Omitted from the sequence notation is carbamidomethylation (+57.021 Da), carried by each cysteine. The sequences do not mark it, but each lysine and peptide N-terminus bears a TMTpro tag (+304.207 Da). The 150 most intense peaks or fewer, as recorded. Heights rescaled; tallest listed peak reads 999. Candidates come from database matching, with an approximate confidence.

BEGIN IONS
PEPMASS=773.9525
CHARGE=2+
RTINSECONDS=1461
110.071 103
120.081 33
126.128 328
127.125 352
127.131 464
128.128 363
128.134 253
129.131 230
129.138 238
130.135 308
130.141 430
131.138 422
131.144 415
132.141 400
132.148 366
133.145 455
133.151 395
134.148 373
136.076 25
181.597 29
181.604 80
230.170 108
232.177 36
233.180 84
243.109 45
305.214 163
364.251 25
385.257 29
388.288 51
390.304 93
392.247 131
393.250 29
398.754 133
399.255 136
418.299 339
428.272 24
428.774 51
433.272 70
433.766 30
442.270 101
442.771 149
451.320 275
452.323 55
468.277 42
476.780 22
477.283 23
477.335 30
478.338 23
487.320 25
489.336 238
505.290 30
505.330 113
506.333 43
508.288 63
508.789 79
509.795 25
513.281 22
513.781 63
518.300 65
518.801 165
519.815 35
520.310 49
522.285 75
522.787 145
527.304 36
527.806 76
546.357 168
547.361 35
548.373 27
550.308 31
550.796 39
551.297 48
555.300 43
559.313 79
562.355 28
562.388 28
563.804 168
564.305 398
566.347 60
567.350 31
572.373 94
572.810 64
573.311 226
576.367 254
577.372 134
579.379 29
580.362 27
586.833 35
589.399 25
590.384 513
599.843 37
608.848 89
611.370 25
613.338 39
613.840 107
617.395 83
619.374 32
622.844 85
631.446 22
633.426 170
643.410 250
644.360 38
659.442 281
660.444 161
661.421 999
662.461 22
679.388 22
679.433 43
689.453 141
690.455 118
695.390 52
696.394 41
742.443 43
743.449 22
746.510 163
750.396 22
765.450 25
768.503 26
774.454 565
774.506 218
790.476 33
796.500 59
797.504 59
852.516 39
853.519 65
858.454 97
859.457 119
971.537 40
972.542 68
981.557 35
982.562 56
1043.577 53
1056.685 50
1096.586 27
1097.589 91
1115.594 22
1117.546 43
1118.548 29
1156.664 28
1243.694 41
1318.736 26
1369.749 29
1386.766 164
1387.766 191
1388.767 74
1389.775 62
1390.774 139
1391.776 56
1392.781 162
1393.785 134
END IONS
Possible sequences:
#1 SLAIYEDK [very likely]
Modifications: only the fixed ones | Calculated monoisotopic mass: 1545.8900 Da | Mass error: +0.3 ppm | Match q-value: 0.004 | Organism: Mus musculus | Specificity: one end was not made by the enzyme
Assignments: y1 = 451.32, y2 = 566.35, y3 = 695.39, y4 = 858.45, y5 = 971.54, b1 = 392.25, b2 = 505.33, b3 = 576.37, b4 = 689.45, b5 = 852.52, b6 = 981.56, b7 = 1096.59, y6-17^2 = 513.28, b2-18 = 487.32, a1 = 364.25, a2 = 477.34, a3 = 548.37, Imm-Y = 136.08, cleaved tag = 305.21, reporter ion = 126.13, reporter ion = 127.13, reporter ion = 127.13, reporter ion = 128.13, reporter ion = 128.13, reporter ion = 129.13, reporter ion = 129.14, reporter ion = 130.14, reporter ion = 130.14, reporter ion = 131.14, reporter ion = 131.14, reporter ion = 132.14, reporter ion = 132.15, reporter ion = 133.15, reporter ion = 133.15, reporter ion = 134.15, b1 13C = 393.25, y1 13C = 452.32, b2 13C = 506.33, y2 13C = 567.35, b3 13C = 577.37, b4 13C = 690.46, y3 13C = 696.39

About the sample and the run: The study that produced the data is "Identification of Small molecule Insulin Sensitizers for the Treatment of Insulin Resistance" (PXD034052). Organism(s): Mus musculus. Conditions of this sample: multiplex: pooled TMTpro-16plex channels of mixed experimental conditions. The protein sample was treated with trypsin for digestion. Measured on Orbitrap Eclipse (HCD).